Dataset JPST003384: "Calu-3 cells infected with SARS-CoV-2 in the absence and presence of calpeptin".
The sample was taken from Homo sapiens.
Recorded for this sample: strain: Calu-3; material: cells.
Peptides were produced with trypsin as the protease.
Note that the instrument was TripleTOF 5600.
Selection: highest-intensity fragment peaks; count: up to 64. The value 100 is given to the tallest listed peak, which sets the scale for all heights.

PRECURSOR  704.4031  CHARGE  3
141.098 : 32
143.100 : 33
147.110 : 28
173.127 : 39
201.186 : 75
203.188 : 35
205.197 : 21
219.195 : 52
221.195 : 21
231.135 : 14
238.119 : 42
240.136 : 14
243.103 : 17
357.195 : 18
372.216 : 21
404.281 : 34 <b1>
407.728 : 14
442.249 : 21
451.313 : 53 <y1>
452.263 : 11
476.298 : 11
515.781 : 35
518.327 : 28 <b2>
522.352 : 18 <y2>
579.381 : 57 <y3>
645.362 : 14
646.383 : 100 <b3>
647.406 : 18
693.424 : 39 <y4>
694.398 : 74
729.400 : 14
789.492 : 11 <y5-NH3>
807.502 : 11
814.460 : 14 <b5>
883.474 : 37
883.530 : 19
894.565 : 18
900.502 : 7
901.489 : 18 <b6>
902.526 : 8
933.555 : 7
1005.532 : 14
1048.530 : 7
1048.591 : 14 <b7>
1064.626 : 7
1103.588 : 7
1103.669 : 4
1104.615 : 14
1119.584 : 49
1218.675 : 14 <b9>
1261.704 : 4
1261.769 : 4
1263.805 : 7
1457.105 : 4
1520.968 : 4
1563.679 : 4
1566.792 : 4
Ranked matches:
  (+304.21)-VNQPASFAVSLNGAK(+304.21): 99%
Modifications: an iTRAQ 8-plex tag on the N-terminus and an iTRAQ 8-plex tag on K15
Precursor error: -5.7 ppm
Matched intensity: 30%
Backbone bonds with an ion: 11 of 14
Source protein: Filamin-A (FLNA, P21333)
Position in protein: 2347-2361
Order taken from the database: P4-A5, A8-V9, S10-L11